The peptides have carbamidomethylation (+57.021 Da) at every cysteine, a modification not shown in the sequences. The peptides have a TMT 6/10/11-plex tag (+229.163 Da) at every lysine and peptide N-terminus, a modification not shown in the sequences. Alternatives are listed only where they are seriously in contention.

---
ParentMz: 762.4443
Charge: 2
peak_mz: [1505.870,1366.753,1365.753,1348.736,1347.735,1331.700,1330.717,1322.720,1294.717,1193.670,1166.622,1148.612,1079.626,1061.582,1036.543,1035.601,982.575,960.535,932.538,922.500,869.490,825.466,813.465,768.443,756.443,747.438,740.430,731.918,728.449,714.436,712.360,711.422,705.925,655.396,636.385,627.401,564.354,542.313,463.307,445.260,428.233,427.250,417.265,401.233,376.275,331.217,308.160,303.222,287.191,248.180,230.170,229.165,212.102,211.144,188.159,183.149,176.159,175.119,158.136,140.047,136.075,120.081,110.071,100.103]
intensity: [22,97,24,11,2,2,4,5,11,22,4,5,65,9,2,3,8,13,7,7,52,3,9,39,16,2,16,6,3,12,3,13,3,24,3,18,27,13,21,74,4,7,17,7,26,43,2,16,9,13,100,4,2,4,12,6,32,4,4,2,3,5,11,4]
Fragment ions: y1 at 376.275; y2 at 463.307; y3 at 564.354; y4 at 711.422; y5 at 768.443; y6 at 869.490; y7 at 982.575; y8 at 1079.626; y9 at 1193.670; b1 at 331.217; b2 at 445.260; b3 at 542.313; b4 at 655.396; b5 at 756.443; b6 at 813.465; b7 at 960.535; b8 at 1061.582; b9 at 1148.612; b2-18 at 427.250; b2-17 at 428.233; a1 at 303.222; a2 at 417.265; a4 at 627.401; a5 at 728.449; a7 at 932.538; internal PI-28 at 183.149; internal PI at 211.144; internal NP at 212.102; Imm-F at 120.081; tag ion at 230.170
Rank 1: TNPITGFTSK
ID confidence: 0.99
Competing matches: -
PTMs: only the fixed ones | Chemical formula: C63[13C]8H116N14[15N]2O20 | Theoretical neutral mass: 1522.8761 Da | Explained intensity: 66% | Backbone bonds with an ion: 9 of 9 | Protein: Cytochrome c oxidase subunit 4 (NEMVEDRAFT_v1g240152, A7RRF4) | Protein's organism: Nematostella vectensis | Measured neutral mass: 1522.874 Da | Residues the ladder does not order: none

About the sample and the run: Species sampled: Nematostella vectensis. The sample: material: decellularized mesoglea (extracellular matrix). The digestion used trypsin. Source instrument: Q Exactive.